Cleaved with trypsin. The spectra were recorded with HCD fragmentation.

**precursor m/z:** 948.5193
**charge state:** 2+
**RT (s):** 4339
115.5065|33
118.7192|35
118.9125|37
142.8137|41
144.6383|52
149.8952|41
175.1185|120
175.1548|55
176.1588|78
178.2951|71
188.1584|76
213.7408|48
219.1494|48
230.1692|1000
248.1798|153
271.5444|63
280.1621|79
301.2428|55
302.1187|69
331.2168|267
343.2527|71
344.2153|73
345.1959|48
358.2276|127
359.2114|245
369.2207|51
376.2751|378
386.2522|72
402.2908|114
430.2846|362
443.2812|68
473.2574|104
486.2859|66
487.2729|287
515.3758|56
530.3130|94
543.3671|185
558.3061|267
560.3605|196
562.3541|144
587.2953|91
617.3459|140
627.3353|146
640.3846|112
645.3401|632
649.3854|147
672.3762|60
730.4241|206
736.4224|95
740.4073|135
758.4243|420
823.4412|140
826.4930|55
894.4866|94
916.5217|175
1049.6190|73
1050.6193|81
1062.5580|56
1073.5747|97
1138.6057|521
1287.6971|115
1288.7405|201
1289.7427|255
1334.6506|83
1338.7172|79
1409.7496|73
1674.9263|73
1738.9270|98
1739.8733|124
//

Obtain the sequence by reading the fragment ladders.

The uncharged mass of the precursor at m/z 948.5193 (2+) is 1895.024 Da.

For the y series, read from the C-terminus and start from water plus a proton (19.018):
y1 376.2751: +357.2573 = K(+229.16)
y2 562.3541: +186.0790 = W
y3 649.3854: +87.0313 = S
y4 736.4224: +87.0370 = S
y5 823.4412: +87.0188 = S
y6 894.4866: +71.0454 = A
y8 1138.6057: +244.1191 = possibly F + P, or L/I + M (order not shown)
y10 1338.7172: +200.1115 = possibly L/I + S, or T + V (order not shown)
y11 1409.7496: +71.0324 = A
Last y -> MH+ (whole peptide): 486.28 = possibly A + W, or E + Q, after taking off the terminal +229.16 (order not shown)

Beginning at a proton (1.007), read the b ions from the N-terminus:
b1 359.2114: +358.2041 = E with the terminal +229.16
b2 487.2729: +128.0615 = Q
b3 558.3061: +71.0332 = A
b4 645.3401: +87.0340 = S
b5 758.4243: +113.0842 = L/I
b? 1073.5747: +315.1504 = an unread stretch

Putting the steps together: [TMT6plex]-EQASL[244.1191]ASSSWK[TMT6plex]. This is not a full sequence. L is written for L/I.

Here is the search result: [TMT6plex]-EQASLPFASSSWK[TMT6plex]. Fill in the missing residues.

PF weighs 244.121, for the gap of 244.1191.
Peptide mass: 1895.019 Da (calculated).

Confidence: 0.99
Identified fragments: 230.1692 is tag ion, 645.3401 is b(4), 1138.6057 is y(8), 758.4243 is b(5), 376.2751 is y(1), 487.2729 is b(2), 331.2168 is a(1), 558.3061 is b(3), 359.2114 is b(1), 730.4241 is a(5), 649.3854 is y(3), 627.3353 is b(4)-H2O, 562.3541 is y(2), 823.4412 is y(5), 617.3459 is y(9)-H2O^2, 740.4073 is b(5)-H2O, 1073.5747 is b(8), 736.4224 is y(4), 894.4866 is y(6), 530.3130 is a(3), 1338.7172 is y(10), 1409.7496 is y(11)